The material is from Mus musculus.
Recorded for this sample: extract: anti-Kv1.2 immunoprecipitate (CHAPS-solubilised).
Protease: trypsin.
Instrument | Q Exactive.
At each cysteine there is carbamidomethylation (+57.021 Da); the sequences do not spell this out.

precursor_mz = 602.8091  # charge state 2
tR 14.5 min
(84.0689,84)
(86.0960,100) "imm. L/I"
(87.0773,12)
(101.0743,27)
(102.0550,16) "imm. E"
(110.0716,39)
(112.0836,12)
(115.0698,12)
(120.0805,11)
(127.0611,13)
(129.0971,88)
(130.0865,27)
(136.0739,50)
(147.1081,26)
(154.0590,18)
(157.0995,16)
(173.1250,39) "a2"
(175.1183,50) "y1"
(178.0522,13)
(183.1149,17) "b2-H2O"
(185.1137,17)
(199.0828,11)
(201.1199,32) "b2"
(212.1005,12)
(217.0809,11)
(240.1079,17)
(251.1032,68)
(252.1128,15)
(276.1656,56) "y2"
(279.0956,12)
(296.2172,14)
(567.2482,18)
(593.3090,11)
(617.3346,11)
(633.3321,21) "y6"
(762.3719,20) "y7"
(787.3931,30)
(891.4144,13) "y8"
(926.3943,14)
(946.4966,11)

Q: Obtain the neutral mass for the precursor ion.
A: By the relation M = (m/z − 1.00728) × 2, M is 1203.604 Da.

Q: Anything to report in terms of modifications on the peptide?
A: No modifications to list.

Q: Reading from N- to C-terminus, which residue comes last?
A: Arginine, R.

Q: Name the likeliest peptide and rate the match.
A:
- LSLEEGGKDTR [very high, 99%]

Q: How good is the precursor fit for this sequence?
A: The computed m/z is 602.8120; the error is therefore -4.9 ppm.

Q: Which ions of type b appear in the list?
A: b2.